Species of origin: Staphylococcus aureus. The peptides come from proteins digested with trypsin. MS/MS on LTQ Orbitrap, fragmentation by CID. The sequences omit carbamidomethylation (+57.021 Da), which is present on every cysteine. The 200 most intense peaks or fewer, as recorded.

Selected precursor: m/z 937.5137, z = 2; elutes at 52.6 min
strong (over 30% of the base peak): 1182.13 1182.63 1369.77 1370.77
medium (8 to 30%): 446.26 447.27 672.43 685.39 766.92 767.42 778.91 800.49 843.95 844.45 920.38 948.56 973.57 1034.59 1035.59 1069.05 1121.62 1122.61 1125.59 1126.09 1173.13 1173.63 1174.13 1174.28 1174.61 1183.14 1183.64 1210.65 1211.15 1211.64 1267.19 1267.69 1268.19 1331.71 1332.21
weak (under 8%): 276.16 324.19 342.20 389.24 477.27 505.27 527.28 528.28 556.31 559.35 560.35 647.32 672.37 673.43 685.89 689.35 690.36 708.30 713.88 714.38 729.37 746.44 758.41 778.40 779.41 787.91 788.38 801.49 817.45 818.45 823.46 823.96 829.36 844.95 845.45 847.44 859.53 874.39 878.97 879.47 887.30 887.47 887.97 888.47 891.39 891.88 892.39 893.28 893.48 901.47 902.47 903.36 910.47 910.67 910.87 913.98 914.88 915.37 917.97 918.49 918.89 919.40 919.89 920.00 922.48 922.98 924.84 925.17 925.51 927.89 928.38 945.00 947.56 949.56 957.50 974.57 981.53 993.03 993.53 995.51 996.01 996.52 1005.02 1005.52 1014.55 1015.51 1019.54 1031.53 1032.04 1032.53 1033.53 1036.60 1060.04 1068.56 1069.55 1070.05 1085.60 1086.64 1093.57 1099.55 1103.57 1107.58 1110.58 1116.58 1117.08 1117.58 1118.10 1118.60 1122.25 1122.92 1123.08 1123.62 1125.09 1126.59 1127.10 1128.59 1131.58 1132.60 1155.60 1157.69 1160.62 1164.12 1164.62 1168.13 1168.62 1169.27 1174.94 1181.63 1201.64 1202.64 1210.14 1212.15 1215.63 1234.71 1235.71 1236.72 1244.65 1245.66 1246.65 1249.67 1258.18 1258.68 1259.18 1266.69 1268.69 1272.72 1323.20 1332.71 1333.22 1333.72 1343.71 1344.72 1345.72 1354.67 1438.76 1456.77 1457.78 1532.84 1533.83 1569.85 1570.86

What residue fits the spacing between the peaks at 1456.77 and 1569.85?
gap=113.08; residue=leucine or isoleucine (L/I); residue mass=113.08

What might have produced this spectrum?
EVLYPDALNLSQLLSAK (98%)

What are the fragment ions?
y_13 (1369.77); y_13 13C (1370.77); y_14^2+ (766.92); y_13^2+ (685.39); y_14^2+ 13C (767.42); y_9 (973.57); y_15^2+ (823.46); y_13^2+ 13C (685.89); b_4 (505.27); y_14 (1532.84); b_14 (1569.85); y_7 (746.44); y_15^2+ 13C (823.96); b_8 (901.47); y_14 13C (1533.83); b_10-H2O (1110.58); y_11 (1157.69); b_3 (342.20); y_9 13C (974.57); a_4 (477.27); b_14 13C (1570.86); b_10 (1128.59); y_8 (859.53); b_13 (1456.77); b_9 (1015.51); b_13 13C (1457.78); y_12 (1272.72); b_7 (788.38); y_14-NH3^2+ (758.41); b_13-H2O (1438.76); b_3-H2O (324.19); b_11 (1215.63); b_8 13C (902.47)